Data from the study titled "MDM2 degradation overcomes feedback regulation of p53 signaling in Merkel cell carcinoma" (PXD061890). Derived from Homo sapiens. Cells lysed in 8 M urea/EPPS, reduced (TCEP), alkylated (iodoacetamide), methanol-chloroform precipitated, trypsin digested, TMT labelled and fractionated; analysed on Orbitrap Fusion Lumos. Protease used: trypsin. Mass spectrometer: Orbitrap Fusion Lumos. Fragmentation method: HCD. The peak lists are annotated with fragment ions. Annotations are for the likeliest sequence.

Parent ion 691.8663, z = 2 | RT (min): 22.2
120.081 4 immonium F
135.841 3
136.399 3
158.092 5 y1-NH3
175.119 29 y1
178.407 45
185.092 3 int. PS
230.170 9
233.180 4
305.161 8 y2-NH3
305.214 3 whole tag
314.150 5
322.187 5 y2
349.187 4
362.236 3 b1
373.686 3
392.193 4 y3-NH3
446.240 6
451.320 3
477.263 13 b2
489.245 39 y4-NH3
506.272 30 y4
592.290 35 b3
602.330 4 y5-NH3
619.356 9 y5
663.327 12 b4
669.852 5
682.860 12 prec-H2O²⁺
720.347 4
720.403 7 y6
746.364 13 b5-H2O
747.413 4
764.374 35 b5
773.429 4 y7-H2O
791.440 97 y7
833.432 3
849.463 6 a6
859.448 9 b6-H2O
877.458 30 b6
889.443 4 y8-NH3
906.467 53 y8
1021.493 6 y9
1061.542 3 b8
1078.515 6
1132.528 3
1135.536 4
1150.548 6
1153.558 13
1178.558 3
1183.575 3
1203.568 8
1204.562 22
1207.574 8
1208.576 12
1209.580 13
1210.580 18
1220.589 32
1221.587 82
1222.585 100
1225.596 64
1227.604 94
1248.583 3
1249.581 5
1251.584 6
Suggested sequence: (tmtpro)-GDDATLPSFR
ID confidence: 99%
Molecular formula: C54[13C]7H96N14[15N]2O20; Error: +1.3 ppm; Explained intensity: 44%; Backbone bonds with an ion: 8 of 9; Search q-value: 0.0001; Taxon: Homo sapiens; Observed mass: 1381.718 Da; Order not shown by the fragments: P7-S8